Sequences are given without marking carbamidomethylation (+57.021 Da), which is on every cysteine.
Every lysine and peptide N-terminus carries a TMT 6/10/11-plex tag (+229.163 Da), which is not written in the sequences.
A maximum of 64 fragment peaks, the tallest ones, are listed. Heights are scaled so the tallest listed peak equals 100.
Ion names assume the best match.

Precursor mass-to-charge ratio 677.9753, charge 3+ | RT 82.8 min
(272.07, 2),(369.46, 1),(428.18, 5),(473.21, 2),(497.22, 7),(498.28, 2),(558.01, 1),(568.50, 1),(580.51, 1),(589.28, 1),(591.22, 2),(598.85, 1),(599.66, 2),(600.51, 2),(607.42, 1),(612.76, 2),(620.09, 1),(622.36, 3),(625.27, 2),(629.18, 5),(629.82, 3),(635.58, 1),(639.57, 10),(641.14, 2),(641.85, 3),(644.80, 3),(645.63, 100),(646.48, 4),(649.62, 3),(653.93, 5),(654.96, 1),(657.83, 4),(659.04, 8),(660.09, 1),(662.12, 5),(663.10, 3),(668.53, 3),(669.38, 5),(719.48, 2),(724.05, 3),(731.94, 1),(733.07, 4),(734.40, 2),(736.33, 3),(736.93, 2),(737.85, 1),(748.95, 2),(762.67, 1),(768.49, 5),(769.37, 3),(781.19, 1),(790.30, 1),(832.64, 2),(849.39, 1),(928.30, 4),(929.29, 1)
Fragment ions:
y4: 497.22
b9-H2O++ or y6: 639.57
prec-H3PO4+++: 645.63
y4 M+1: 498.28
Proposed sequence: ENPPS[+79.9663]PPTS[+79.9663]PAAPQPR
Confidence: 65%
Alternatives: ENPPSPPT[+79.9663]S[+79.9663]PAAPQPR (prob. 25%); ENPPS[+79.9663]PPT[+79.9663]SPAAPQPR (prob. 5%)
Protein match: Swi5-dependent recombination DNA repair protein 1 homolog (Sfr1, Q8BP27); Organism: Mus musculus; Observed mass: 2030.904 Da

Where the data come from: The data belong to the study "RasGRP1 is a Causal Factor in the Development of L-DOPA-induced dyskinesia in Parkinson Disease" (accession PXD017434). Species of origin: Mus musculus. Sample details: material: striatum; treatment: L-DOPA; extract: phosphopeptide enrichment (Fe-NTA). Protease for the digest: trypsin. Precursors were fragmented using CID; instrument: Orbitrap Fusion. Fragment m/z values are accurate only to about 0.5.